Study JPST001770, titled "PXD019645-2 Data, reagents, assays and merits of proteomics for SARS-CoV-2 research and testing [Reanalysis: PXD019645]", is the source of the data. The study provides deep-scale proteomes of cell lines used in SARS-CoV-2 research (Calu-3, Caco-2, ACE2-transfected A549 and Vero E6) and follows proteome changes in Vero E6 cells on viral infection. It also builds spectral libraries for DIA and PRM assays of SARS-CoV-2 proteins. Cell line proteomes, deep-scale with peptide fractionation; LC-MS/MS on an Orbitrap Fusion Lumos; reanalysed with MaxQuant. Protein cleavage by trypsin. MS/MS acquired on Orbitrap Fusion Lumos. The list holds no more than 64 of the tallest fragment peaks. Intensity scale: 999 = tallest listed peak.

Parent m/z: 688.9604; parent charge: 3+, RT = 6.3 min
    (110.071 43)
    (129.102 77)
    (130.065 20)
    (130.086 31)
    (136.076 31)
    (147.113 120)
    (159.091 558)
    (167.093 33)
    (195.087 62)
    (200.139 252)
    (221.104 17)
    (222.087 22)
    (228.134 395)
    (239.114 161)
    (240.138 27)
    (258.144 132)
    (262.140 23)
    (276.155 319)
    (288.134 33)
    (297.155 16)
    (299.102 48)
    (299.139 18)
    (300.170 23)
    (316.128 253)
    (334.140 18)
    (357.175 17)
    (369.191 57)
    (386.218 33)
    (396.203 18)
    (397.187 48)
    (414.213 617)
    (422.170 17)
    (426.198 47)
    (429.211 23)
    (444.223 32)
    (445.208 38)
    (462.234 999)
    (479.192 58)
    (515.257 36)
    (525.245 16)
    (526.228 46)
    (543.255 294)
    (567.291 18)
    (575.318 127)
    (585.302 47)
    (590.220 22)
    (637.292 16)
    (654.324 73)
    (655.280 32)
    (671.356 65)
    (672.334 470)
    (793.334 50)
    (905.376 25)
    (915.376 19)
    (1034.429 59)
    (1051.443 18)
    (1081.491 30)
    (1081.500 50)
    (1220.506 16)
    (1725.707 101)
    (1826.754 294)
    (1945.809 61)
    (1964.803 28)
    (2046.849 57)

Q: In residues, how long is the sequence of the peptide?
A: A total of 17 residues.

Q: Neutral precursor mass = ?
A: 2063.859 Da, calculated as (m/z − 1.00728) × 3.

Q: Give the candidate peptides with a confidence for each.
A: THTGERPFAC(cam)DWQGC(cam)DK
Probability correct: 99%

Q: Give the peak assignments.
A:
H immonium	110.071
y1-18	129.102
y1-17	130.086
y1	147.113
W immonium	159.091
b2-18	221.104
b2	239.114
y2	262.140
a4	369.191
b4	397.187
y3	422.170
internal TGER	444.223
y4	479.192
b5	526.228
y5-17	590.220
y16^3	655.280
y6	793.334
y15-17^2	905.376
y14	1725.707
y15	1826.754
y16-18	1945.809